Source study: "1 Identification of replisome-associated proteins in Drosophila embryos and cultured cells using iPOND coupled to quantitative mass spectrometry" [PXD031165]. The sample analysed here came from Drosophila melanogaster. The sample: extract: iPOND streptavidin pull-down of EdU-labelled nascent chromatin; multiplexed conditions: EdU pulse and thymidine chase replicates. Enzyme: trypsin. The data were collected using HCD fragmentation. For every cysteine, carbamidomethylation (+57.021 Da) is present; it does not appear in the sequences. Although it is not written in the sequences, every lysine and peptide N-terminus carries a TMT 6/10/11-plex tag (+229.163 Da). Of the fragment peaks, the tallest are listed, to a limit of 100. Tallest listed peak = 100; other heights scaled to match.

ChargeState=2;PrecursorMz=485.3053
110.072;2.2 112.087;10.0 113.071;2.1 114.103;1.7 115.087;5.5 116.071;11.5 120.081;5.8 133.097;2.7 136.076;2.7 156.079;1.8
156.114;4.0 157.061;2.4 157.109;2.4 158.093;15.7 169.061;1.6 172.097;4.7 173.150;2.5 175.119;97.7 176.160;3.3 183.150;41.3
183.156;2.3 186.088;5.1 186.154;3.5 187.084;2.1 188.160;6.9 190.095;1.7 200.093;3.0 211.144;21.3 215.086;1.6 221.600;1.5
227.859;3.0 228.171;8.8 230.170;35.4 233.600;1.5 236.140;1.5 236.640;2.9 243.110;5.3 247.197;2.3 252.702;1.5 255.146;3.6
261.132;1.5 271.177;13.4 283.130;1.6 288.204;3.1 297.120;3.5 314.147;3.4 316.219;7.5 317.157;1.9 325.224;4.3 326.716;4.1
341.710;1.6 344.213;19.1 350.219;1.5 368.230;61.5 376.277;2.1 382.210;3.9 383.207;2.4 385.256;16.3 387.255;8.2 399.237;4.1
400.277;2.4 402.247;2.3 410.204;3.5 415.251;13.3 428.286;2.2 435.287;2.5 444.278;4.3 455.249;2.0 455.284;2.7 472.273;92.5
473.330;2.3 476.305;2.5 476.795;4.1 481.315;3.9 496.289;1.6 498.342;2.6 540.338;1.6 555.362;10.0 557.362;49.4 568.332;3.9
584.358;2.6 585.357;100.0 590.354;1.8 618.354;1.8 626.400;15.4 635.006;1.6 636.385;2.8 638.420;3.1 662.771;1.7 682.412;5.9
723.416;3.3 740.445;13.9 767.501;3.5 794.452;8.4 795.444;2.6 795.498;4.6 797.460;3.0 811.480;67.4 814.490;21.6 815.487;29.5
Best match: NAGLPIR - 99%
Elemental formula: C40[13C]4H77N12[15N]O11 | Theoretical neutral mass: 968.5970 Da | Explained intensity: 67% | Protein match: Leucine-rich PPR motif-containing protein, mitochondrial (bsf, Q9VJ86) | Taxon: Drosophila melanogaster | Residues whose order the peaks leave open: none
Ion assignments: 112.087 imm R-NH3, 157.109 y1-H2O, 158.093 y1-NH3, 175.119 y1, 183.150 LP-CO internal, 211.144 LP internal, 230.170 cleaved tag, 271.177 y2-NH3, 288.204 y2, 316.219 a1, 344.213 b1, 368.230 y3-NH3, 385.256 y3, 387.255 a2, 415.251 b2, 444.278 a3, 455.249 b3-NH3, 472.273 b3, 476.305 precursor-H2O²⁺, 476.795 precursor-NH3²⁺, 481.315 y4-NH3, 498.342 y4, 555.362 y5, 557.362 a4, 568.332 b4-NH3, 585.357 b4, 626.400 y6, 682.412 b5, 767.501 a6, 795.498 b6